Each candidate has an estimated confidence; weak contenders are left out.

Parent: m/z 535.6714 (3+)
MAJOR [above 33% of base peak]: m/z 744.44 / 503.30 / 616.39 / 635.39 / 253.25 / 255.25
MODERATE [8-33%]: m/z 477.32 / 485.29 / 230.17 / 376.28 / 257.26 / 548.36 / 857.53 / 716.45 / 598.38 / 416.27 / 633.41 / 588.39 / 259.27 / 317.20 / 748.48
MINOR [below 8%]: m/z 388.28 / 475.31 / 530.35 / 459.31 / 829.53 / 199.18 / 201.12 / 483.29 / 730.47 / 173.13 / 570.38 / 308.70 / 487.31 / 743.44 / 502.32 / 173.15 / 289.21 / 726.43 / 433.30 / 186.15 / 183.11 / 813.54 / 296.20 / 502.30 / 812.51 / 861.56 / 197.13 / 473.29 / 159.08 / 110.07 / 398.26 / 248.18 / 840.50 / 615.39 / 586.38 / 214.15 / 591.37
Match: [+229.1629]-SVSLQLISATK[+229.1629]
Probability correct: 0.99
Bond coverage: 10 of 10 | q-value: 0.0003 | Residues the ladder does not order: none
Peak annotations: 159.08 = int. SA, 173.13 = int. SL-CO, 183.11 = int. SL-H2O, 201.12 = int. SL, 230.17 = tag ion, 289.21 = a1, 317.20 = b1, 376.28 = y1, 388.28 = a2, 398.26 = b2-H2O, 416.27 = b2, 459.31 = y2-H2O, 475.31 = a3, 477.32 = y2, 485.29 = b3-H2O, 503.30 = b3, 530.35 = y3-H2O, 548.36 = y3, 588.39 = a4, 598.38 = b4-H2O, 616.39 = b4, 635.39 = y4, 716.45 = a5, 726.43 = b5-H2O, 730.47 = y5-H2O, 744.44 = b5, 748.48 = y5, 829.53 = a6, 840.50 = b6-NH3, 857.53 = b6, 861.56 = y6

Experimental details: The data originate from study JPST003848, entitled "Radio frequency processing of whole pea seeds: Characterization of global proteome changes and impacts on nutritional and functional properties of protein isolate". The sample originates from Lathyrus oleraceus subsp. oleraceus. Experimental condition: material: seed protein isolate. Proteolytic enzyme: trypsin. The measurements were made on Q Exactive.